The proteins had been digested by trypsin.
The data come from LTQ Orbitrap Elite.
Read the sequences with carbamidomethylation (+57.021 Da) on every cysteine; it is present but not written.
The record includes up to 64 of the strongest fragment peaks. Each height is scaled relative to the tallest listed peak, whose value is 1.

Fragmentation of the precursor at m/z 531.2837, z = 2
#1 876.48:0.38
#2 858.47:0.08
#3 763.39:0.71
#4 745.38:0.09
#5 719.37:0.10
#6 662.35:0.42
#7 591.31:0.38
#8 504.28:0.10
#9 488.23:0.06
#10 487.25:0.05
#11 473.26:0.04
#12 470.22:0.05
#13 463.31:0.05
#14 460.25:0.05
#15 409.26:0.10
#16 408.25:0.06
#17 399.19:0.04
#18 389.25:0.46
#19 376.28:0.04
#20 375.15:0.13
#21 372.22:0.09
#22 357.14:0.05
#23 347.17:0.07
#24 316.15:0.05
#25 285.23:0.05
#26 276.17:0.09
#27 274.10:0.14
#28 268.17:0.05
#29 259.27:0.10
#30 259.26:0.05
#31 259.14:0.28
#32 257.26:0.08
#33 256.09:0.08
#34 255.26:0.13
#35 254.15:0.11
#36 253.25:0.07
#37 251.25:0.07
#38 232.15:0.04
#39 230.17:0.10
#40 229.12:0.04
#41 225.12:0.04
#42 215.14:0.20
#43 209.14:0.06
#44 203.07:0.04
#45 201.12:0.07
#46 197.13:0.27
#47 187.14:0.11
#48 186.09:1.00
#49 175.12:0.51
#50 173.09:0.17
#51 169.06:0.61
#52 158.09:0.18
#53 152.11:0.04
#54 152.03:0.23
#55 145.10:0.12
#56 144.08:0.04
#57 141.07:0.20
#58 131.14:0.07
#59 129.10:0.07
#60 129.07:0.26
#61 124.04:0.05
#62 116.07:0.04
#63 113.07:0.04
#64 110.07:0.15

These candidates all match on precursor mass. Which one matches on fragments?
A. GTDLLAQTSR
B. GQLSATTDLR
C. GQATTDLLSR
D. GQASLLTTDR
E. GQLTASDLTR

Result: E, GQLTASDLTR. Matched fragment ions of the b and y series: 2 for A, 5 for B, 3 for C, 3 for D and 9 for E.

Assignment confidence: 0.99
Assigned peaks: {"186.09": "b2", "763.39": "y7", "169.06": "b2-NH3", "175.12": "y1", "389.25": "y3", "662.35": "y6", "876.48": "y8", "591.31": "y5", "259.14": "y2-NH3", "197.13": "LT-H2O internal", "215.14": "LT internal", "158.09": "a2", "173.09": "TA internal", "274.10": "ASD internal", "375.15": "TASD internal", "145.10": "TA-CO internal", "187.14": "LT-CO internal", "504.28": "y4", "276.17": "y2", "745.38": "y7-H2O", "372.22": "y3-NH3", "858.47": "y8-H2O", "256.09": "ASD-H2O internal", "201.12": "DL-CO internal", "316.15": "SDL internal", "487.25": "y4-NH3", "229.12": "DL internal", "203.07": "SD internal"}